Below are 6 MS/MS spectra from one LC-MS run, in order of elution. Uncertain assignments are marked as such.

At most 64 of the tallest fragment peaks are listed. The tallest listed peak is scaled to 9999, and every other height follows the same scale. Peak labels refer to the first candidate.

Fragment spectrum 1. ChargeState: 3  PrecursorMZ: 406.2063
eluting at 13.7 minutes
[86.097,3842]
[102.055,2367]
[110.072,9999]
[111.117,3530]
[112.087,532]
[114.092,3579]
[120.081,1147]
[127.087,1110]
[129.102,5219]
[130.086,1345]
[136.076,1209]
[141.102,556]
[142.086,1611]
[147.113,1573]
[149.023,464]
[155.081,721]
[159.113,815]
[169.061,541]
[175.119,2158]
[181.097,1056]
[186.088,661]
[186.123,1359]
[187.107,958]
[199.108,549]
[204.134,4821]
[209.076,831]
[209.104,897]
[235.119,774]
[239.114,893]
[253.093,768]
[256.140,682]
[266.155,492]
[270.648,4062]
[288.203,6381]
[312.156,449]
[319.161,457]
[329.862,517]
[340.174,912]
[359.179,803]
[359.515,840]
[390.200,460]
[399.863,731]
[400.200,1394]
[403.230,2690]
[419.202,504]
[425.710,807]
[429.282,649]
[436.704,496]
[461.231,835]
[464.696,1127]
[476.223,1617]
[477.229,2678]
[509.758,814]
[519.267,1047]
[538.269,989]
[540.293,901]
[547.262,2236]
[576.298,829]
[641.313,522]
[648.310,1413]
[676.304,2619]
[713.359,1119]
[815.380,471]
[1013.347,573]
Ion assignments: 147.113 [y1 +K] | 204.134 [y2 +G] | 319.161 [y3 +D] | 390.200 [y4 +A] | 477.229 [y5 +S] | 576.298 [y6 +V] | 713.359 [y7 +H] | 425.710 [y8++ +H] | 461.231 [y9++ +A] | 509.758 [y10++ +P] | 340.174 [y10+++] | 538.269 [y11++ +G] | 359.179 [y11+++] | 142.086 [b1 +(fo)-I] | 199.108 [b2 +G] | 641.313 [b6] | 129.102 [y1-H2O] | 130.086 [y1-NH3] | 186.123 [y2-H2O] | 187.107 [y2-NH3] | 181.097 [b2-H2O] | 312.156 [b6-H2O++] | 114.092 [a1] | 400.200 [precursor-H2O+++] | 127.087 [int(GP-CO)] | 155.081 [int(GP)] | 209.104 [int(AH)] | 86.097 [Imm-L/I] | 110.072 [Imm-H] | 359.515 [y11+++ isotope]
Candidates:
#1 (fo)-IGPAHHVSADGK, 0.85
Monoisotopic mass: 1215.5996 Da
Precursor mass error: -2.1 ppm
From protein: NADH-quinone oxidoreductase chain E (nuoE, A0A0H3C808)
Measured neutral mass: 1215.597 Da

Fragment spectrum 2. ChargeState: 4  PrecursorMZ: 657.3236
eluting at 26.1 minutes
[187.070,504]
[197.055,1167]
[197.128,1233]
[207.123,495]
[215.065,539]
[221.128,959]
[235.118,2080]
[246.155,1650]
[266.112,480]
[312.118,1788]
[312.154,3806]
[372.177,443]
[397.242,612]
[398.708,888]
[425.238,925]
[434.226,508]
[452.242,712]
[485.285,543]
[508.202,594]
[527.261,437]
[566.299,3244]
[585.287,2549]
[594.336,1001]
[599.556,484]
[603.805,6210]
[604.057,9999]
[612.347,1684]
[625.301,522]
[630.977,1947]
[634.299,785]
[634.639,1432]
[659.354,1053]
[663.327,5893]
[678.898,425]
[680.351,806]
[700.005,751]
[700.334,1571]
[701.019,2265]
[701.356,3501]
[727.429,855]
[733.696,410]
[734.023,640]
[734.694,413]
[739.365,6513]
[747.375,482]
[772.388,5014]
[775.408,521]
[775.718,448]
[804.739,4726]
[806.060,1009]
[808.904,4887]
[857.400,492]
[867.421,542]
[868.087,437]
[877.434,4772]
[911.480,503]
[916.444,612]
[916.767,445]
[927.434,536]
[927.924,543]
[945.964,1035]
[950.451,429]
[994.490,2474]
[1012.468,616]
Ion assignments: 246.155 [y2 +AR] | 747.375 [y7] | 452.242 [y8++ +R] | 566.299 [y10++ +VE] | 680.351 [y12++ +LD] | 808.904 [y15++ +AGE] | 877.434 [y16++ +H] | 585.287 [y16+++] | 945.964 [y17++ +H] | 630.977 [y17+++] | 994.490 [y18++ +P] | 663.327 [y18+++] | 701.019 [y19+++ +L] | 739.365 [y20+++ +D] | 772.388 [y21+++ +V] | 804.739 [y22+++ +P] | 603.805 [y22++++] | 215.065 [b2 +(fo)-DA] | 312.118 [b3 +P] | 197.055 [b2-H2O] | 508.202 [b5-H2O] | 187.070 [a2] | 197.128 [int(PV)] | 207.123 [int(PH-CO)] | 235.118 [int(PH)] | 312.154 [int(PVD)] | 372.177 [int(PHH)] | 425.238 [int(PVDL)] | 659.354 [int(PVDLPH)] | 604.057 [y22++++ isotope] | 701.356 [y19+++ isotope]
Candidates:
#1 (fo)-DAPVDLPHHAGELDVEREMAGLAR, 0.65
Measured neutral mass: 2625.265 Da

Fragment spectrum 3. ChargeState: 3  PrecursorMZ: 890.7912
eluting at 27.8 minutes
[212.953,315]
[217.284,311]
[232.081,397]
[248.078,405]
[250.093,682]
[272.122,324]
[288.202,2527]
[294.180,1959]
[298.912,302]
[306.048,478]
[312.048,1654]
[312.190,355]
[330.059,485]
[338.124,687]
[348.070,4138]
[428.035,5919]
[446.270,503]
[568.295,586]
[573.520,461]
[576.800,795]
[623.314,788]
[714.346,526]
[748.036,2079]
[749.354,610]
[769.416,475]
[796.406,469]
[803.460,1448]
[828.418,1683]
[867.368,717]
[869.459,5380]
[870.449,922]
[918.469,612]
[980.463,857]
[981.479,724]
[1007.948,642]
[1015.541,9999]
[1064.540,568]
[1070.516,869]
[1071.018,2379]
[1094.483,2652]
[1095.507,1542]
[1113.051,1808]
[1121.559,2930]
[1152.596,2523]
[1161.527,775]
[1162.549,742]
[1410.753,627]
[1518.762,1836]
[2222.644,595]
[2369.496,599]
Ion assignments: 288.202 [y2 +IR] | 803.460 [y7] | 1015.541 [y9 +PD] | 1152.596 [y10 +H] | 576.800 [y10++] | 867.368 [b7] | 980.463 [b8 +I] | 1094.483 [b9 +N] | 1518.762 [b13] | 828.418 [b14++ +H] | 568.295 [y10-NH3++] | 869.459 [precursor-CH4SO+++] | 294.180 [int(PLT-H2O)] | 312.190 [int(PLT)]
Candidates:
#1 (fo)-RYESGM(ox)VINPLTIHPDTTLAEIR, 0.25
Measured neutral mass: 2669.352 Da

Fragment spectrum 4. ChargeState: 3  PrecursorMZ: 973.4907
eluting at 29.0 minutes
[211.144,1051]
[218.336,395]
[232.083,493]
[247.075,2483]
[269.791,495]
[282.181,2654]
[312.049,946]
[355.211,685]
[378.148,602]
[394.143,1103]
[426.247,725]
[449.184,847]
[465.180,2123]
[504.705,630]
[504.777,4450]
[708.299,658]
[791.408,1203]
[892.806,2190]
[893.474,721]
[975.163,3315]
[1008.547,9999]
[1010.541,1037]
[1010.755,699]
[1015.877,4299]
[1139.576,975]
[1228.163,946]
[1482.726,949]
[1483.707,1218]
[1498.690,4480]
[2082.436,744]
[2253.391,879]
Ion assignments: 355.211 [y3 +HAK] | 426.247 [y4 +A] | 1008.547 [y10] | 504.777 [y10++] | 1139.576 [y11 +M] | 247.075 [b2 +(fo)-AM(ox)] | 394.143 [b3 +F] | 465.180 [b4 +A] | 708.299 [b7 +SGV] | 1498.690 [b15] | 893.474 [y9-H2O] | 211.144 [int(PL)] | 282.181 [int(APL)]
Candidates:
#1 (fo)-AM(ox)FASGVVDHPLTGAPLAMPAETLAAHAK, 0.40
Measured neutral mass: 2917.450 Da

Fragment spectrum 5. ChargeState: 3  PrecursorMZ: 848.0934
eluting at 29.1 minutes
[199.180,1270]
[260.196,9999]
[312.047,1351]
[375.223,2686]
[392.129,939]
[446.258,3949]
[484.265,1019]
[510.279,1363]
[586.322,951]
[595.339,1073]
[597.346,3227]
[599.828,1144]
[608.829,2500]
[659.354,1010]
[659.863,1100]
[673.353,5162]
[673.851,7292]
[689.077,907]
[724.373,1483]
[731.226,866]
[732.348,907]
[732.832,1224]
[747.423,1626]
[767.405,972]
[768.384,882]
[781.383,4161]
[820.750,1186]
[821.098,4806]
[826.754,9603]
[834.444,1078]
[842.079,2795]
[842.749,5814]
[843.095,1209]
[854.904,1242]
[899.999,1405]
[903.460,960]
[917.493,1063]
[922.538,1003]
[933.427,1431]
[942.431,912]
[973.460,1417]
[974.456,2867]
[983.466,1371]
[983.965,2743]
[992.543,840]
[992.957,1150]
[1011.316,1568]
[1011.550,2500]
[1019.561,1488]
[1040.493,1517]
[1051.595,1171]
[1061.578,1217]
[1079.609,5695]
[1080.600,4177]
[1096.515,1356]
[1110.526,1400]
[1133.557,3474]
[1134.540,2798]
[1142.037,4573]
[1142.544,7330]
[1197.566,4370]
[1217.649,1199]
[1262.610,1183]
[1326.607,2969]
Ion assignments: 260.196 [y2 +LK] | 375.223 [y3 +D] | 446.258 [y4 +A] | 747.423 [y7 +STI] | 834.444 [y8 +S] | 1096.515 [y10 +DM(ox)] | 1197.566 [y11 +T] | 1326.607 [y12 +E] | 973.460 [y18++] | 484.265 [b3 +(fo)-LWR] | 597.346 [b4 +L] | 1079.609 [b9] | 608.829 [b10++ +H] | 673.353 [b11++ +E] | 781.383 [b13++ +TD] | 854.904 [b14++ +M(ox)] | 1142.037 [b20++] | 917.493 [y9-CH4SO] | 1262.610 [y12-CH4SO] | 1061.578 [b9-H2O] | 599.828 [b10-H2O++] | 933.427 [b16-NH3++] | 983.466 [b17-H2O++] | 1040.493 [b18-NH3++] | 1051.595 [a9] | 826.754 [precursor-CH4SO+++] | 842.079 [precursor-H2O+++] | 673.851 [b11++ isotope] | 983.965 [b17-H2O++ isotope] | 1142.544 [b20++ isotope]
Candidates:
#1 (fo)-LWRLPLNASHETDM(ox)SSTIADLK, 0.55
Measured neutral mass: 2541.258 Da

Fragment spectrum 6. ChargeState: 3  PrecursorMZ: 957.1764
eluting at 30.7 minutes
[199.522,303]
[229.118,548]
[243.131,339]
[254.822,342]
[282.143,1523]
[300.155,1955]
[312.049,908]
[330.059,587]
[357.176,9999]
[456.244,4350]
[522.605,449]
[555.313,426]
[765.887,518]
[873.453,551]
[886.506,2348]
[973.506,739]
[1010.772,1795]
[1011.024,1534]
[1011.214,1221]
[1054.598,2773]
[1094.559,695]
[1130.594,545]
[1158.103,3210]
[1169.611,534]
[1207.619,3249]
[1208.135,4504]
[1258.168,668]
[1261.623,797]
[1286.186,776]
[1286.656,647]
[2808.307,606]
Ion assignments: 886.506 [y8] | 1054.598 [y10 +PA] | 1169.611 [y11 +D] | 1158.103 [y22++] | 229.118 [b2 +(fo)-LS] | 300.155 [b3 +A] | 357.176 [b4 +G] | 456.244 [b5 +V] | 555.313 [b6 +V] | 282.143 [b3-H2O] | 243.131 [int(LE)]
Candidates:
#1 (fo)-LSAGVVGALETVHITSHDPAPPPVSYVK, 0.40
Measured neutral mass: 2868.507 Da

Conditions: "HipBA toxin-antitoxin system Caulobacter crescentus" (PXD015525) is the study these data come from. Origin (species): Caulobacter vibrioides NA1000. Cells lysed by pressure disruption, TCA/acetone protein precipitation, Lys-C/trypsin digestion, SCX fractionation, Fe-IMAC phosphopeptide enrichment; nano-LC C18 reversed phase, Q Exactive data-dependent MS/MS, positive mode. Experimental condition: strain: NA1000; material: cells; genotype: wild type; time: exponential phase; medium: PYE; extract: SCX fraction, IMAC phosphopeptide enrichment. Digest: trypsin. Measured on Q Exactive (HCD).